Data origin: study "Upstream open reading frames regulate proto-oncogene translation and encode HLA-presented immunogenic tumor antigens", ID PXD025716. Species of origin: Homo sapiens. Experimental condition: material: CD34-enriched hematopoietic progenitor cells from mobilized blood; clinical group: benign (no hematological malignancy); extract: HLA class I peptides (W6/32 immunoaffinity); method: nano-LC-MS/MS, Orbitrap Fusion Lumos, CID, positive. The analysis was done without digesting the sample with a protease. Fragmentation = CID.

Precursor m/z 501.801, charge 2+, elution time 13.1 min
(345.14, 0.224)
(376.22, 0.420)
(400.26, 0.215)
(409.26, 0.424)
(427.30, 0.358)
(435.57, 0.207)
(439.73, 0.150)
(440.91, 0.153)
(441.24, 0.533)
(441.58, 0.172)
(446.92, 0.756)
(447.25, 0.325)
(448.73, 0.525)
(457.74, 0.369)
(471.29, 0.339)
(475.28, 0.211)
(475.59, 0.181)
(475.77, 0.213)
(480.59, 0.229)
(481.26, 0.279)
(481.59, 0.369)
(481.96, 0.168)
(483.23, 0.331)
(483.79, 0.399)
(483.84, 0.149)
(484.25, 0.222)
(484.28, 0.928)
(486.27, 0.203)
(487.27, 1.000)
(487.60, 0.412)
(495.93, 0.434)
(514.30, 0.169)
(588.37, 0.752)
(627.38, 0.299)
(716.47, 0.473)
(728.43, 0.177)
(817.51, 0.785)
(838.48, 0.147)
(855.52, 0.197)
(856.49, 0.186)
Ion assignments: y3 376.22 | y5 588.37 | y6 716.47 | y7 817.51 | y7^2 409.26 | b5 514.30 | b6 627.38 | b7 728.43 | b8 856.49 | y4-H2O 471.29 | y7-H2O^2 400.26 | b8-H2O 838.48
Ranked matches:
#1 GQTKVLTQK (prob. 99%)
PTMs: none
Explained intensity: 31%
Backbone bonds with an ion: 7 of 8
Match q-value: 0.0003
Protein match: Thioredoxin-interacting protein (TXNIP, Q9H3M7)
Protein positions: 225-233
Species: Homo sapiens